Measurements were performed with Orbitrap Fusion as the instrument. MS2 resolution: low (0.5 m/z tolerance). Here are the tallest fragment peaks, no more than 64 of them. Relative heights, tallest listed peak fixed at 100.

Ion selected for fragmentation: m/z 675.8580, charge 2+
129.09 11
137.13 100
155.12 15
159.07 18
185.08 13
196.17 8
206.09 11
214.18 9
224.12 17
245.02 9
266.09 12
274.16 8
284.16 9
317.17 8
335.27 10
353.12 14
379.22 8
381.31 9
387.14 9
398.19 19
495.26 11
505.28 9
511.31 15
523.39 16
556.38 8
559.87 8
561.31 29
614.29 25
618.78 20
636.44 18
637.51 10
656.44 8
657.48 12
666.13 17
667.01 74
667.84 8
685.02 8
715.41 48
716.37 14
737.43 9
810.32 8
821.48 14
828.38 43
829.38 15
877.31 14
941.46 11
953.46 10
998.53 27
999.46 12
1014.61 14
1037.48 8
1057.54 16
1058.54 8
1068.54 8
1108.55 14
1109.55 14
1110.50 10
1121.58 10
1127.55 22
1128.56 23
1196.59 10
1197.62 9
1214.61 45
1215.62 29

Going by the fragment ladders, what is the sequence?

The 2+ precursor ion, m/z 675.8580, has neutral mass 1349.701 Da.

Start at 19.018 (water plus a proton) and follow the y series from the C-terminus:
y 155.12: +136.10 = a gap, not read here
y 284.16: +129.04 = E
y 398.19: +114.03 = N
y 614.29: +216.10 = possibly D + T, or E + S (order not shown)
y 715.41: +101.12 = T
y 828.38: +112.97 = L/I
y 941.46: +113.08 = L/I
y 998.53: +57.07 = G
y 1127.55: +129.02 = E
y 1214.61: +87.06 = S
From the final y ion to the full peptide (MH+): 136.10 = a gap, not read here

b ions, from the N-terminus, starting at a proton (1.007):
b 224.12: +223.11 = a gap, not read here
b 353.12: +129.00 = E
b 523.39: +170.27 = possibly A + V, or G + L/I (order not shown)
b 636.44: +113.05 = L/I
b 737.43: +100.99 = T
b 953.46: +216.03 = possibly D + T, or E + S (order not shown)
b 1196.59: +243.13 = possibly D + K/Q, or E + N, or G + W, or R + S (order not shown)
Last b -> MH+ - H2O (whole peptide): 136.11 = a gap, not read here

Putting the steps together: <gap 136.10>SEGLLT<gap 216.03>NE<gap 136.10>. This is not a full sequence. Read L as L or I.

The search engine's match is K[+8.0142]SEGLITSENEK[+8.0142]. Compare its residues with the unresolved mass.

K[+8.0142] weighs 136.109, for the gap of 136.10.
SE weighs 216.075, for the gap of 216.03.
K[+8.0142] weighs 136.109, for the gap of 136.10.
Total: 1349.701 Da calculated, 1349.701 Da from the precursor.

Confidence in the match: confident
Assignments:
m/z 137.13: y1-H2O
m/z 155.12: y1
m/z 196.17: a2
m/z 206.09: b2-H2O
m/z 224.12: b2
m/z 284.16: y2
m/z 335.27: b3-H2O
m/z 353.12: b3
m/z 398.19: y3
m/z 495.26: a5
m/z 505.28: b5-H2O
m/z 523.39: b5
m/z 614.29: y5
m/z 636.44: b6
m/z 637.51: b6 iso1
m/z 667.01: parent-H2O++
m/z 715.41: y6
m/z 716.37: y6 iso1
m/z 737.43: b7
m/z 828.38: y7
m/z 829.38: y7 iso1
m/z 941.46: y8
m/z 953.46: b9
m/z 998.53: y9
m/z 999.46: y9 iso1
m/z 1109.55: y10-H2O
m/z 1127.55: y10
m/z 1196.59: b11
m/z 1214.61: y11
m/z 1215.62: y11 iso1